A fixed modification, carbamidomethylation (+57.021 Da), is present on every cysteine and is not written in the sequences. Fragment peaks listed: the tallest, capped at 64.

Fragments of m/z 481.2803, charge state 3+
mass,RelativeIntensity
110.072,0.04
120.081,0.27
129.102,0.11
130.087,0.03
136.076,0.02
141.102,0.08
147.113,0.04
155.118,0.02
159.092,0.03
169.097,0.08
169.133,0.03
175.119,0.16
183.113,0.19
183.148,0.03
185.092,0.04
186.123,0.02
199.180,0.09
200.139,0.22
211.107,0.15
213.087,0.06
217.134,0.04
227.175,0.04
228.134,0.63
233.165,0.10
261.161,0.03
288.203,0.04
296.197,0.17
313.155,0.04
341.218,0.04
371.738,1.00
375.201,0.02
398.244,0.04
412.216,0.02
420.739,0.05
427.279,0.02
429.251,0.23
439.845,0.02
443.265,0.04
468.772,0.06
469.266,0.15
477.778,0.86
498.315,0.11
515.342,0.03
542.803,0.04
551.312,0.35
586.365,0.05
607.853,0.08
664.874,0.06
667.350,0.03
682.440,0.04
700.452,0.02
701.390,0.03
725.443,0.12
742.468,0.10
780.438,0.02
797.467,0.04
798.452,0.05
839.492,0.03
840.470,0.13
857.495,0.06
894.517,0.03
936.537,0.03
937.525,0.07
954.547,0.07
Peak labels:
120.081 Imm-F
175.119 y1
185.092 int PD-CO
200.139 a2
211.107 b2-NH3
213.087 int PD
228.134 b2
233.165 int IF-CO
261.161 int IF
288.203 y2
341.218 b3
371.738 y7++
375.201 int NIF
420.739 y8-NH3++
427.279 y3-NH3
429.251 y8++
468.772 y9-H2O++
469.266 y9-NH3++
477.778 y9++
498.315 y4-NH3
515.342 y4
542.803 y10-NH3++
551.312 y10++
607.853 y11++
664.874 y12++
725.443 y7-NH3
742.468 y7
839.492 y8-H2O
840.470 y8-NH3
857.495 y8
936.537 y9-H2O
937.525 y9-NH3
954.547 y9
Possible peptides:
- LNIFPDGGIARLR | 0.99
Mods: none
Chemical formula: C65H108N20O17
Calculated mass: 1440.8201 Da
Error: -0.7 ppm
Matched intensity: 78%
Measured neutral mass: 1440.819 Da

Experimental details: Recorded for this sample: run type: standard. Ion dissociation was performed by HCD. The sample consists of synthetic peptides.